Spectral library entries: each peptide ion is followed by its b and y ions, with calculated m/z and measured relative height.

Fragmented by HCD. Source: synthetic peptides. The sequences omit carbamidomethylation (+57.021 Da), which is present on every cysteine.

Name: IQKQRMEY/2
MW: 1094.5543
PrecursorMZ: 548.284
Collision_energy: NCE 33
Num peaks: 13
182.0812 9 y(1)
242.1499 17 b(2)
427.7131 15 y(6) 2+
457.7475 8 b(7) 2+
491.7424 12 y(7) 2+
498.3035 1 b(4)
598.2654 10 y(4)
654.4045 2 b(5)
726.3239 37 y(5)
785.4451 2 b(6)
854.4189 100 y(6)
914.4877 3 b(7)
982.4775 20 y(7)

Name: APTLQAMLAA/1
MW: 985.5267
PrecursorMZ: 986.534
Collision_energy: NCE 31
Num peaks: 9
169.0972 11 b(2)
270.1448 35 b(3)
383.2289 28 b(4)
476.2537 7 y(5)
511.2875 100 b(5)
582.3246 91 b(6)
713.3651 66 b(7)
826.4492 34 b(8)
897.4863 11 b(9)

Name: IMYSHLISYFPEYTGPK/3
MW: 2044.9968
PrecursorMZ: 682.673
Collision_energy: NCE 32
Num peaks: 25
147.1128 2 y(1)
244.1656 4 y(2)
245.1318 4 b(2)
301.1870 10 y(3)
396.2003 40 y(7) 2+
402.2347 9 y(4)
469.7346 4 y(8) 2+
473.2468 1 b(8) 2+
565.2980 16 y(5)
632.2861 10 b(5)
694.3406 14 y(6)
745.3702 14 b(6)
776.3958 2 y(13) 2+
791.3934 100 y(7)
858.4542 8 b(7)
901.9266 2 b(15) 2+
938.4618 11 y(8)
945.4863 10 b(8)
966.9637 2 y(16) 2+
1101.5251 3 y(9)
1108.5496 10 b(9)
1188.5571 7 y(10)
1255.6180 3 b(10)
1301.6412 4 y(11)
1414.7253 2 y(12)

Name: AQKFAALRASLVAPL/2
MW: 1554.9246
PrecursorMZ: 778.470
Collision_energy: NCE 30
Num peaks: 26
132.1019 2 y(1)
200.1030 11 b(2)
229.1547 100 y(2)
300.1918 17 y(3)
328.1979 2 b(3)
475.2664 5 b(4)
522.8011 4 b(10) 2+
546.3035 2 b(5)
579.3431 8 b(11) 2+
614.8743 10 y(12) 2+
617.3406 1 b(6)
628.8773 10 b(12) 2+
664.3959 12 b(13) 2+
678.9218 1 y(13) 2+
712.9222 2 b(14) 2+
826.5145 2 y(8)
886.5258 2 b(8)
939.5986 2 y(9)
1010.6357 5 y(10)
1044.5948 2 b(10)
1081.6729 10 y(11)
1157.6790 7 b(11)
1228.7412 21 y(12)
1256.7473 19 b(12)
1327.7844 43 b(13)
1356.8362 5 y(13)

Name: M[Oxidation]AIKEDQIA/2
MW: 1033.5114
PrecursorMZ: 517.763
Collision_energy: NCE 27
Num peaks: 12
203.1390 12 y(2)
219.0798 6 b(2)
332.1638 6 b(3)
352.6678 2 b(6) 2+
416.6971 35 b(7) 2+
473.2391 8 b(8) 2+
589.3014 1 b(5)
703.3621 4 y(6)
704.3284 5 b(6)
816.4462 4 y(7)
832.3869 100 b(7)
945.4710 3 b(8)

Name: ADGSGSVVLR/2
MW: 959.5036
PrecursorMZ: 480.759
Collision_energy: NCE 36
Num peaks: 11
175.1190 32 y(1)
187.0713 46 b(2)
244.0928 12 b(3)
288.2030 16 y(2)
387.2714 38 y(3)
486.3398 31 y(4)
573.3719 34 y(5)
630.3933 100 y(6)
717.4254 31 y(7)
774.4468 86 y(8)
889.4738 18 y(9)

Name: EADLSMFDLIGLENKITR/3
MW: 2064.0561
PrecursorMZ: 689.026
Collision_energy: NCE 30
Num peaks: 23
175.1190 9 y(1)
201.0870 12 b(2)
276.1666 11 y(2)
316.1139 11 b(3)
389.2507 9 y(3)
437.2613 3 y(7) 2+
465.7720 5 y(8) 2+
522.3140 7 y(9) 2+
578.8561 4 y(10) 2+
631.3886 13 y(5)
636.3695 5 y(11) 2+
709.9037 14 y(12) 2+
760.4312 22 y(6)
775.4240 10 y(13) 2+
818.9400 15 y(14) 2+
873.5153 11 y(7)
875.4820 5 y(15) 2+
909.3658 5 b(8)
930.5367 100 y(8)
1043.6207 27 y(9)
1156.7048 5 y(10)
1271.7318 8 y(11)
1418.8002 3 y(12)

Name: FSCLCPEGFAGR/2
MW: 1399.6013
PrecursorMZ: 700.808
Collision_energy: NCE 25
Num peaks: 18
232.1404 3 y(2)
235.1077 3 b(2)
303.1775 6 y(3)
395.1384 18 b(3)
447.2003 5 y(8) 2+
450.2459 1 y(4)
507.2674 9 y(5)
508.2224 10 b(4)
583.7577 18 y(10) 2+
627.2737 5 y(11) 2+
636.3100 3 y(6)
668.2531 9 b(5)
733.3628 100 y(7)
893.3934 57 y(8)
1006.4775 21 y(9)
1098.4384 2 b(9)
1166.5082 8 y(10)
1253.5402 2 y(11)

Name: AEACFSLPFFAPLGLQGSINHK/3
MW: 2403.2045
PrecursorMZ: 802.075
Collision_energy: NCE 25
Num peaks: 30
201.0870 22 b(2)
272.1241 11 b(3)
284.1717 2 y(2)
398.2146 2 y(3)
432.1548 9 b(4)
477.2618 1 y(9) 2+
579.2231 5 b(5)
582.3302 16 y(11) 2+
617.8488 5 y(12) 2+
655.3522 5 y(6)
666.2552 3 b(6)
691.3830 4 y(13) 2+
764.9172 2 y(14) 2+
779.3392 7 b(7)
783.4108 3 y(7)
813.4435 100 y(15) 2+
869.9856 17 y(16) 2+
896.4948 2 y(8)
913.5016 34 y(17) 2+
953.5163 5 y(9)
987.0358 31 y(18) 2+
1023.4604 2 b(9)
1066.6003 1 y(10)
1067.0511 12 y(19) 2+
1102.5697 12 y(20) 2+
1163.6531 19 y(11)
1234.6902 4 y(12)
1241.5659 1 b(11)
1381.7587 1 y(13)
1625.8799 3 y(15)